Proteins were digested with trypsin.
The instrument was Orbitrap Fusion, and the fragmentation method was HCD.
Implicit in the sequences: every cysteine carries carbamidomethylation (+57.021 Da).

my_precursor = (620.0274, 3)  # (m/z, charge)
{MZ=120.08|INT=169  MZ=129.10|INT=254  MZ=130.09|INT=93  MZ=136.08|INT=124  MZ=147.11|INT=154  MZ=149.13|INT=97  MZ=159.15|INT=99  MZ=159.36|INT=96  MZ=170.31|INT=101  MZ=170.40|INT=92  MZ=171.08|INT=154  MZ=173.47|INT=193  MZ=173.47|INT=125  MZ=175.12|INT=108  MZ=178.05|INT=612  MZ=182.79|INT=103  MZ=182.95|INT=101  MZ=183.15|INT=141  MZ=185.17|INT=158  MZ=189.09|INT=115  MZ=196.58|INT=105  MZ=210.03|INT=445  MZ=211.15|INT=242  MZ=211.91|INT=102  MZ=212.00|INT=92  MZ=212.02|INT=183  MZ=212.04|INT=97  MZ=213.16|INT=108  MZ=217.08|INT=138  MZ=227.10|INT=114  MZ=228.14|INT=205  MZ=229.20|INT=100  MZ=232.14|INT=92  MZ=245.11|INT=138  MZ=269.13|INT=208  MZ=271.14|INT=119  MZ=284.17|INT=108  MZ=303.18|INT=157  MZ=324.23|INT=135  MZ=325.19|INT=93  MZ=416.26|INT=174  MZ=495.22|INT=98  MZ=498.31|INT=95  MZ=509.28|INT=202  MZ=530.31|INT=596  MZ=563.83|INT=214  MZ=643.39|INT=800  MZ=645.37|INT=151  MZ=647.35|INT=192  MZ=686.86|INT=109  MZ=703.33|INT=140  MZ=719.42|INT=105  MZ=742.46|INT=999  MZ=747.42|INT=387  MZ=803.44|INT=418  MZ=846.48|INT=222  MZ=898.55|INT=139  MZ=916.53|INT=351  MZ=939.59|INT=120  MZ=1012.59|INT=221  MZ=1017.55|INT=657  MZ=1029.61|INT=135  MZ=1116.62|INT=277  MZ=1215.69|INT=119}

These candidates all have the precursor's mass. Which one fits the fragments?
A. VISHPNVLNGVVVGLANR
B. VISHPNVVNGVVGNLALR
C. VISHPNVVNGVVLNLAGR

Best fit: C

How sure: firm
Marked peaks:
175.12,y1
185.17,a2
213.16,b2
228.14,LN internal
232.14,y2
271.14,VNG internal
303.18,y3
416.26,y4
509.28,b10++
530.31,y5
643.39,y6
719.42,a7
742.46,y7
747.42,b7
846.48,b8
898.55,y9
1012.59,y10
1017.55,b10
1116.62,b11
1215.69,b12